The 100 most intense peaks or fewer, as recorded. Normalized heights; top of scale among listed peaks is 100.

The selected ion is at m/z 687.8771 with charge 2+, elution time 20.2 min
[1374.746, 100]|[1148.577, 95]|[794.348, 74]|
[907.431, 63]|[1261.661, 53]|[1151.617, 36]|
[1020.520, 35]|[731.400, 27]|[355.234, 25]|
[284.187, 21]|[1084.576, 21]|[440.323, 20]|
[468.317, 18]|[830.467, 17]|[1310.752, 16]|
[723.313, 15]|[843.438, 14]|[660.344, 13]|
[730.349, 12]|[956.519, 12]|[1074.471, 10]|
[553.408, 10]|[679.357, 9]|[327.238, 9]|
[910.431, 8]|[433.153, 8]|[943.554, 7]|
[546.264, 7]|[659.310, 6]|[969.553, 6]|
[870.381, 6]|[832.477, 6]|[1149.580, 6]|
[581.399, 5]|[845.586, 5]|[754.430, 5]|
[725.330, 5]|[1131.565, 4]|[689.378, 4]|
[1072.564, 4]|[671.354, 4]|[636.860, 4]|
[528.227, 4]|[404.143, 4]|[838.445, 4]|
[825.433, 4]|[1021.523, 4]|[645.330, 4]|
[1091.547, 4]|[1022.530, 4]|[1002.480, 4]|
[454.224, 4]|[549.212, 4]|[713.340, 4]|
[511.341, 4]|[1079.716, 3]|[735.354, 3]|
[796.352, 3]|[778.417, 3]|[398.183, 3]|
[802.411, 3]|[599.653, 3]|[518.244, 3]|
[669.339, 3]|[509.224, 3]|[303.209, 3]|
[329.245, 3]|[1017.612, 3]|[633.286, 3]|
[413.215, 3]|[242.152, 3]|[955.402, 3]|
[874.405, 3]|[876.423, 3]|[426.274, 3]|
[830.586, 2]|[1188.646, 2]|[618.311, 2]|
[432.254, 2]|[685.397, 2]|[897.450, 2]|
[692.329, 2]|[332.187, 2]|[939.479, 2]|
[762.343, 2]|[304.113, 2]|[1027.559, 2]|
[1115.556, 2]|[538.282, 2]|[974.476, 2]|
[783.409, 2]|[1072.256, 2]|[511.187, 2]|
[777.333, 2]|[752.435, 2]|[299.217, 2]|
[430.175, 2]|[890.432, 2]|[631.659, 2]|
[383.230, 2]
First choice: ILGALIAM(ox)YEHK
Confidence: secure
Calculated monoisotopic mass: 1373.7377 Da
Share of listed intensity explained: 64%
Cleavages seen: 8 of 11
Source protein: Glucose-6-phosphate isomerase (Gpi, P06745)
Residues: 486-497
Taxon: Mus musculus
Peptide ends: one end was not made by the enzyme
Interpreted peaks: 242.152 = int. LGA | 327.238 = a_4 | 355.234 = b_4 | 413.215 = y_3 | 430.175 = int. YEH | 440.323 = a_5 | 454.224 = y_7++ | 468.317 = b_5 | 511.187 = int. AM(ox)YE | 553.408 = a_6 | 581.399 = b_6 | 659.310 = y_5-CH4SO | 679.357 = prec-NH3++ | 723.313 = y_5 | 730.349 = y_6-CH4SO | 777.333 = y_6-NH3 | 794.348 = y_6 | 843.438 = y_7-CH4SO | 907.431 = y_7 | 956.519 = y_8-CH4SO | 1020.520 = y_8 | 1021.523 = y_8 iso1 | 1022.530 = y_8 iso2 | 1027.559 = y_9-CH4SO | 1084.576 = y_10-CH4SO | 1091.547 = y_9 | 1131.565 = y_10-NH3 | 1148.577 = y_10 | 1149.580 = y_10 iso1 | 1261.661 = y_11 | 1374.746 = prec

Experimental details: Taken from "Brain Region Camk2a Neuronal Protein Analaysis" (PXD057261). The sample under study is from Mus musculus. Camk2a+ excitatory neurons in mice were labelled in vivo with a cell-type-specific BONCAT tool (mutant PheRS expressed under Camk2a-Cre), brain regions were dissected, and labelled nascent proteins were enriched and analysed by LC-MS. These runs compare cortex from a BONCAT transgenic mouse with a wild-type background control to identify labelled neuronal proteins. Sample conditions: extract: BONCAT-labelled protein enrichment (DBCO beads). Digested with trypsin. Acquisition instrument: timsTOF Pro.